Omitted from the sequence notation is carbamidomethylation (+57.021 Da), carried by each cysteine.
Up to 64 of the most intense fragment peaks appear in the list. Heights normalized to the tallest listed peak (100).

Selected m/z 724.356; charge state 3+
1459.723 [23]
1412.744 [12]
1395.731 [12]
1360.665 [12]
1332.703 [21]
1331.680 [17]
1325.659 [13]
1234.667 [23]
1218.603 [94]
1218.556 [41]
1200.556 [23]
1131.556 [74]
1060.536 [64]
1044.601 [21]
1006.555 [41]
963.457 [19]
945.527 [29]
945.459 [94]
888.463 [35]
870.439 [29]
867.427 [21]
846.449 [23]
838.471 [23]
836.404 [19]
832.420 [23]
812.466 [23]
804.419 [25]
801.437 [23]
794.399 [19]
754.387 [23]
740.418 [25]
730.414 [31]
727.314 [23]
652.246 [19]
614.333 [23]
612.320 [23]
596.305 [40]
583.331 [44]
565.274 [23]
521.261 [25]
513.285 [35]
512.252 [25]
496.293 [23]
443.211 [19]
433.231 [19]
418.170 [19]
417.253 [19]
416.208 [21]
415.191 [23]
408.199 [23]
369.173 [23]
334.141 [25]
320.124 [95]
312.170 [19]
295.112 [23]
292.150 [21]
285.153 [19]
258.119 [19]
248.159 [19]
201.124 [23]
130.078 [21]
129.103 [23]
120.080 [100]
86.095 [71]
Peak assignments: 120.080 imm F | 320.124 b3 | 1218.603 y12 | 1131.556 y11 | 86.095 imm L/I | 1060.536 y10 | 583.331 y5 | 888.463 y8 | 804.419 y15^2 | 415.191 b4-18 | 727.314 b6 | 408.199 internal LMY | 496.293 y4 | 801.437 y7 | 1200.556 y12-18 | 1331.680 y13
Putative peptide: DGFLMYLLSADGSAFSLAHR [very high]
Modified residues: none; Protein match: 1-phosphatidylinositol 4,5-bisphosphate phosphodiesterase delta-1 (PLCD1, P51178); Residues: 273-292; Species: Homo sapiens; Observed mass: 2170.046 Da; Order not shown by the fragments: D1-F3, L4-M5, D11-G12, A14-F15, L17-R20

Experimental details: Sample source (organism): Homo sapiens. Proteins were digested with trypsin. The instrument in this experiment was TripleTOF 5600.